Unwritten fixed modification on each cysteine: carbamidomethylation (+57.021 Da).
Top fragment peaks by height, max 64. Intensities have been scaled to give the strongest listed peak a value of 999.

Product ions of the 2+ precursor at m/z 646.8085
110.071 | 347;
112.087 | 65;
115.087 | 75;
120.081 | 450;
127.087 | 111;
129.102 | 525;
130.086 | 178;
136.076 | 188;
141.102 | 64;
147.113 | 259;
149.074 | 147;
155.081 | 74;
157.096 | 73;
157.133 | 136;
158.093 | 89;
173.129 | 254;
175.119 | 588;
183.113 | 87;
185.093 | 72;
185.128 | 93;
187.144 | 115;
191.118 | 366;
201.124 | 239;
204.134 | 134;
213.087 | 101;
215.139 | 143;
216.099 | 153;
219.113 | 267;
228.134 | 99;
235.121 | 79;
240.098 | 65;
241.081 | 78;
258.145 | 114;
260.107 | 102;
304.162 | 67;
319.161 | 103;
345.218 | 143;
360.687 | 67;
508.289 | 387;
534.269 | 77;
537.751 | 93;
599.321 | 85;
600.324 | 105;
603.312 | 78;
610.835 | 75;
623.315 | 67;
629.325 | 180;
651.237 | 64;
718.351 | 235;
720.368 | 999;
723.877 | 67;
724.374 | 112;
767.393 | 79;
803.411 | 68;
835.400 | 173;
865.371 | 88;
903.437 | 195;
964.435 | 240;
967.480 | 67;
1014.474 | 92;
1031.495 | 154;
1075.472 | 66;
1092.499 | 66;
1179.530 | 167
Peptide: ISQEDPDYGIR
Est. probability: 99%
Modified residues: none
Theoretical neutral mass: 1291.6044 Da
Matched intensity: 37%
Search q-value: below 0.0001
Source protein: Catalase (CAT, A0A5F9C2R4)
Species: Oryctolagus cuniculus
Annotation:
110.071 | 347 "?";
112.087 | 65 "immonium R-NH3";
115.087 | 75 "?";
120.081 | 450 "?";
127.087 | 111 "?";
129.102 | 525 "?";
130.086 | 178 "?";
136.076 | 188 "immonium Y";
141.102 | 64 "?";
147.113 | 259 "?";
149.074 | 147 "?";
155.081 | 74 "?";
157.096 | 73 "?";
157.133 | 136 "?";
158.093 | 89 "y1-NH3";
173.129 | 254 "a2";
175.119 | 588 "y1";
183.113 | 87 "b2-H2O";
185.093 | 72 "?";
185.128 | 93 "?";
187.144 | 115 "?";
191.118 | 366 "?";
201.124 | 239 "b2";
204.134 | 134 "?";
213.087 | 101 "?";
215.139 | 143 "?";
216.099 | 153 "?";
219.113 | 267 "?";
228.134 | 99 "?";
235.121 | 79 "?";
240.098 | 65 "?";
241.081 | 78 "?";
258.145 | 114 "?";
260.107 | 102 "?";
304.162 | 67 "?";
319.161 | 103 "?";
345.218 | 143 "?";
360.687 | 67 "y6²⁺";
508.289 | 387 "y4";
534.269 | 77 "?";
537.751 | 93 "y9-H2O²⁺";
599.321 | 85 "?";
600.324 | 105 "?";
603.312 | 78 "?";
610.835 | 75 "?";
623.315 | 67 "y5";
629.325 | 180 "?";
651.237 | 64 "?";
718.351 | 235 "?";
720.368 | 999 "y6";
723.877 | 67 "?";
724.374 | 112 "?";
767.393 | 79 "?";
803.411 | 68 "?";
835.400 | 173 "y7";
865.371 | 88 "?";
903.437 | 195 "?";
964.435 | 240 "y8";
967.480 | 67 "?";
1014.474 | 92 "?";
1031.495 | 154 "?";
1075.472 | 66 "y9-NH3";
1092.499 | 66 "y9";
1179.530 | 167 "y10"

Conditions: The sample was sourced from Oryctolagus cuniculus. Conditions of this sample: material: brain-derived extracellular vesicles. The protease here was trypsin. Analysis was carried out on Orbitrap Exploris 240.